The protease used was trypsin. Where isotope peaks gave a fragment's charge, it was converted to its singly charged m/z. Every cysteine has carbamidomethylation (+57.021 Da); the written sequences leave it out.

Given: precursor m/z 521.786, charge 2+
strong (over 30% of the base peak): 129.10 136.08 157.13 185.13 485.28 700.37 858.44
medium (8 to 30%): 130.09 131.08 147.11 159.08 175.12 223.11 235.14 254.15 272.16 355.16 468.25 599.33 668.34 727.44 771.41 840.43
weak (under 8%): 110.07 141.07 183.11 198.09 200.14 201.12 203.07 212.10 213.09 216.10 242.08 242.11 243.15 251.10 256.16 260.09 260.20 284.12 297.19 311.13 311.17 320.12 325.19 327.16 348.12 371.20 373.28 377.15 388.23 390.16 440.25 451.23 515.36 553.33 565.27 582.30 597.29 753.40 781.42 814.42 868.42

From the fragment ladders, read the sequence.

At charge 2+, a precursor m/z of 521.786 gives a neutral mass of 1041.557 Da.

y series, C-terminal residue first, counted from water plus a proton (19.018):
y1 175.12: +156.10 = R
y3 388.23: +213.11 = a gap that fits G + R, or N + V (order open)
y4 485.28: +97.05 = P
y5 599.33: +114.05 = N
y6 700.37: +101.04 = T
y7 771.41: +71.04 = A
y8 858.44: +87.03 = S
Whole peptide (MH+) minus the last y ion: 184.12 = a gap that fits A + L/I (order open)

The b-ion series, read from the N-terminus, with a start of 1.007 (one proton):
b2 185.13: +184.12 = a gap that fits A + L/I (order open)
b3 272.16: +87.03 = S

From these steps alone: {184.12}SATNP{213.11}R.

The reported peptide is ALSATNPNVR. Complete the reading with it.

184.12 = AL (calculated 184.121)
213.11 = NV (calculated 213.111)
Whole peptide: calculated 1041.557 Da, measured 1041.557.

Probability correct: 99%
Explained peaks:
131.08 SA-CO internal
141.07 SA-H2O internal
157.13 a2
159.08 SA internal
175.12 y1
183.11 LS-H2O internal
185.13 b2
198.09 TN-H2O internal
201.12 LS internal
212.10 NP internal
216.10 TN internal
254.15 b3-H2O
272.16 b3
311.17 PNV internal
325.19 b4-H2O
371.20 y3-NH3
388.23 y3
468.25 y4-NH3
485.28 y4
582.30 y5-NH3
599.33 y5
700.37 y6
753.40 y7-H2O
771.41 y7
840.43 y8-H2O
858.44 y8